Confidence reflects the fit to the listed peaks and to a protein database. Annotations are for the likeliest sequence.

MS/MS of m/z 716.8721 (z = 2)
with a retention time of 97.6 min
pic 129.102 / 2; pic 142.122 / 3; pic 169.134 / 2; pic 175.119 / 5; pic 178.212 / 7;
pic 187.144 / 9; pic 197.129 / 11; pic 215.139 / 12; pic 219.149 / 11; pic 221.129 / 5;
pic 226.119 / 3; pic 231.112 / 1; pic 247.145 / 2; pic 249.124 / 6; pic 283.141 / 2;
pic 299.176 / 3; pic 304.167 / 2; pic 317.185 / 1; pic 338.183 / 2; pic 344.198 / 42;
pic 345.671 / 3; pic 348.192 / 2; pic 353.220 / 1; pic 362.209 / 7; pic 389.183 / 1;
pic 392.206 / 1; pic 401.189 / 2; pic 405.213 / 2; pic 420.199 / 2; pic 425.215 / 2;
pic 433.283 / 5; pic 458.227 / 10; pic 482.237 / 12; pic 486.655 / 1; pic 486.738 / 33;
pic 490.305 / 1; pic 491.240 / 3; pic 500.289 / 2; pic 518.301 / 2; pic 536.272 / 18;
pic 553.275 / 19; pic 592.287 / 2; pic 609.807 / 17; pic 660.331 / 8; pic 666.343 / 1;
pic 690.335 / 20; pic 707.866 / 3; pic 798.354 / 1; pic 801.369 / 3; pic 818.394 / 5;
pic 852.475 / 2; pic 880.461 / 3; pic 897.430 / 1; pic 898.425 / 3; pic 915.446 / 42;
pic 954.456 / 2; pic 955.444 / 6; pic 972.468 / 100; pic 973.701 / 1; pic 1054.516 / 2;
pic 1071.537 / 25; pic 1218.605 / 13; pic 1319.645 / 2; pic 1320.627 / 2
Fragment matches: 972.468 (y9); 915.446 (y8); 344.198 (b3-H2O); 486.738 (y9^2); 1071.537 (y10); 690.335 (y6); 553.275 (y5); 536.272 (y10^2); 609.807 (y11^2); 1218.605 (y11); 215.139 (b2); 482.237 (y4); 219.149 (internal-FV-CO); 197.129 (b2-H2O); 458.227 (y8^2); 187.144 (a2); 660.331 (y12^2); 362.209 (b3); 955.444 (y9-NH3); 249.124 (internal-TF); 175.119 (y1); 221.129 (internal-TF-CO); 818.394 (y7); 707.866 (precursor-H2O^2); 226.119 (internal-PQ); 345.671 (y6^2); 491.240 (internal-PQHAG); 801.369 (y7-NH3); 898.425 (y8-NH3); 247.145 (internal-FV); 338.183 (y2); 425.215 (y3); 1319.645 (y12); 954.456 (y9-H2O); 401.189 (y7-NH3^2); 1054.516 (y10-NH3); 518.301 (b5); 304.167 (internal-FVG); 405.213 (internal-TFVG); 283.141 (internal-GPQ); 420.199 (internal-GPQH); 348.192 (internal-TFV); 500.289 (b5-H2O); 490.305 (a5); 231.112 (internal-TF-H2O); 897.430 (y8-H2O)
What it could be:
#1 LTFVGPQHAGSYR - 0.99
Chemical formula: C65H97N19O18 | Calculated monoisotopic mass: 1431.7259 Da | Share of listed intensity explained: 92% | Bond coverage: 12 of 12 | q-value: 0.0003 | Measured neutral mass: 1431.730 Da | Specificity: one end was not made by the enzyme

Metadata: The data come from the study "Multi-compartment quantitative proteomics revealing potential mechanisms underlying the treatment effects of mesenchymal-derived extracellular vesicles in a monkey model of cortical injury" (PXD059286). This one is from Macaca mulatta. The enzyme used for digestion was trypsin. Instrument and fragmentation method: Orbitrap Fusion Lumos, HCD.